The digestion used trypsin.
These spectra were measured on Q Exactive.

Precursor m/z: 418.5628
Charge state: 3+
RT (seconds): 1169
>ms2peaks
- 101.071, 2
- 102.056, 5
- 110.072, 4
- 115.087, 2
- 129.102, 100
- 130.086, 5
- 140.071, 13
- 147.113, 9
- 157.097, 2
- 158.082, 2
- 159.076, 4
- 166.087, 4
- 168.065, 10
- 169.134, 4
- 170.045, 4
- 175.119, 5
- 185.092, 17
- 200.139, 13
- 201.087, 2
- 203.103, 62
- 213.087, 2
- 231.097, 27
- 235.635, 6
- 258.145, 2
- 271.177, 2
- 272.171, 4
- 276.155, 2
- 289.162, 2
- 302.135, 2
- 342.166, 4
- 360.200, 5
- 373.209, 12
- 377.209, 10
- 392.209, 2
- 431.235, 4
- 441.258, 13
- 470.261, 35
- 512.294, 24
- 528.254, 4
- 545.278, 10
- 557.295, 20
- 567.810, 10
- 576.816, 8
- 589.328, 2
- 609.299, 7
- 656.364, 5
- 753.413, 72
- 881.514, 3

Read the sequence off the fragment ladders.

The precursor ion (m/z 418.5628, charge 3+) has a neutral mass of 1252.667 Da.

y ladder from the C-terminus, baseline water + proton = 19.018:
y1 147.113: +128.095 = K
y2 276.155: +129.042 = E
y3 373.209: +97.054 = P
y4 470.261: +97.052 = P
y5 557.295: +87.034 = S
y6 656.364: +99.069 = V
y7 753.413: +97.049 = P
y8 881.514: +128.101 = K
Delta mass, final y ion to intact peptide (MH+): 372.16 = tentatively W + W

b-ion series, N-terminus onward, starting at 1.007 (a proton):
b2 231.097: +230.090 = a gap that may be E + T, or M + V (this step gives no order)
b3 302.135: +71.038 = A

Given the precursor mass, the b ion at 302.135 and the y ion at 881.514 break bonds that are 71.03 apart: A

Together the steps give <gap 230.090>AAKPVSPPEK, with each open stretch written as its mass.

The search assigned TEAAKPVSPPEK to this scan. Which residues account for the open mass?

230.090: TE, 230.090 by calculation
Its calculated mass is 1252.666 Da, and the precursor gives 1252.667.

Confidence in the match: almost certain
Interpreted peaks: imm E at 102.056, y1-H2O at 129.102, y1-NH3 at 130.086, y1 at 147.113, internal SP-CO at 157.097, internal SP at 185.092, internal AK at 200.139, internal EA at 201.087, a2 at 203.103, b2-H2O at 213.087, b2 at 231.097, y4²⁺ at 235.635, y2-H2O at 258.145, internal AAK at 271.177, y2 at 276.155, b3 at 302.135, y3 at 373.209, y7²⁺ at 377.209, y8²⁺ at 441.258, y4 at 470.261, y10²⁺ at 512.294, b11-H2O²⁺ at 545.278, y5 at 557.295, y11-H2O²⁺ at 567.810, y11²⁺ at 576.816, y6 at 656.364, y7 at 753.413, y8 at 881.514